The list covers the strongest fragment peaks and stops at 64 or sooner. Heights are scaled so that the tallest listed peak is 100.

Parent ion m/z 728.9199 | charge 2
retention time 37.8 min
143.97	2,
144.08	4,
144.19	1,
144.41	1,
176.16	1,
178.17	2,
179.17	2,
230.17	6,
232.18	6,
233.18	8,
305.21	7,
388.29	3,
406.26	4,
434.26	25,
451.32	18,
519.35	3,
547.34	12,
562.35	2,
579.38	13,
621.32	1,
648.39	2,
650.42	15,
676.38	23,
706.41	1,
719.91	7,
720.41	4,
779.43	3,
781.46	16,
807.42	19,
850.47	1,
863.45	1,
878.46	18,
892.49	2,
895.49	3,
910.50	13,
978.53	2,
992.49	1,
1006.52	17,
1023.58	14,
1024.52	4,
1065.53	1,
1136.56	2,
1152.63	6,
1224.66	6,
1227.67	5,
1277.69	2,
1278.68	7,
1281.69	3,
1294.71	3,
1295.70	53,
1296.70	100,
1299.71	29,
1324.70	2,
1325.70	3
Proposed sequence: (tmtpro)-EIEMAQK(tmtpro) - 99%
Matched intensity: 47%
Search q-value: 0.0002
Protein: Focal adhesion kinase 1 (Ptk2, P34152)
Neutral mass: 1455.825 Da
Marked peaks:
305.21  whole tag
406.26  a1+
434.26  b1+
451.32  y1+
519.35  a2+
547.34  b2+
562.35  y2-NH3+
579.38  y2+
648.39  a3+
650.42  y3+
676.38  b3+
719.91  precursor-H2O++
720.41  precursor-NH3++
779.43  a4+
781.46  y4+
807.42  b4+
850.47  a5+
878.46  b5+
892.49  y5-H2O+
910.50  y5+
978.53  a6+
1006.52  b6+
1023.58  y6+

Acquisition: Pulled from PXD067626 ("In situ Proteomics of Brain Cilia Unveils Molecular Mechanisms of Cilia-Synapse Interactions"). Source organism: Mus musculus. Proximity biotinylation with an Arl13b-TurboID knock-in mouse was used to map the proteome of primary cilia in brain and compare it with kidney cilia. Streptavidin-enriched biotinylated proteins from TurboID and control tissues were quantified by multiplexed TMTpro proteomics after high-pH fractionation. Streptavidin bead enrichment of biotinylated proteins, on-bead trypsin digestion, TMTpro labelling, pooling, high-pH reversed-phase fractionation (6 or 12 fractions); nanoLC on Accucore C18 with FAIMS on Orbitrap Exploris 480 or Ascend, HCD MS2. For digestion, trypsin was used. Acquired with HCD fragmentation.